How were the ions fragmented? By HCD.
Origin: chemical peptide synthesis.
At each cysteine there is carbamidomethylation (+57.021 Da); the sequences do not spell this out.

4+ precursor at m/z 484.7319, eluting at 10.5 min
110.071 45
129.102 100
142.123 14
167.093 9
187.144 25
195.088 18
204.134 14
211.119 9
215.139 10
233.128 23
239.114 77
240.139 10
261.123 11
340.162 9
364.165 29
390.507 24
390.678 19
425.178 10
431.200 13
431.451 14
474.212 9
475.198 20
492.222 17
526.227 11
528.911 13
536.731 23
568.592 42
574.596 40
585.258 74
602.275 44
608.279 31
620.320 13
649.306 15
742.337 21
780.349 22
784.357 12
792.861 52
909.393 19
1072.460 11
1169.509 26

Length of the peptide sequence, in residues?
It contains 16 residues.

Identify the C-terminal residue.
Lysine, K.

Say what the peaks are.
y2 +GK: 204.13
y3 +C: 364.17
y4 +Q: 492.22
y5 +K: 620.32
y6 +C: 780.35
y6^2: 390.68
y7 +E: 909.39
y8 +Y: 1072.46
y8^2: 536.73
y9 +P: 1169.51
y9^2: 585.26
y9^3: 390.51
y10^2 +K: 649.31
y12^2 +GE: 742.34
y13^2 +T: 792.86
y13^3: 528.91
y14^3 +H: 574.60
y14^4: 431.20
y15^3 +T: 608.28
b2 +IT: 215.14
y1-18: 129.10
y4-18: 474.21
y4-17: 475.20
a2: 187.14
int. TH-28: 211.12
int. PY-28: 233.13
int. TH: 239.11
int. PY: 261.12
int. THT: 340.16
int. HTGE: 425.18
H immonium: 110.07
y14^4 isotope: 431.45

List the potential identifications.
ITHTGEKPYECKQCGK
Assignment confidence: 0.99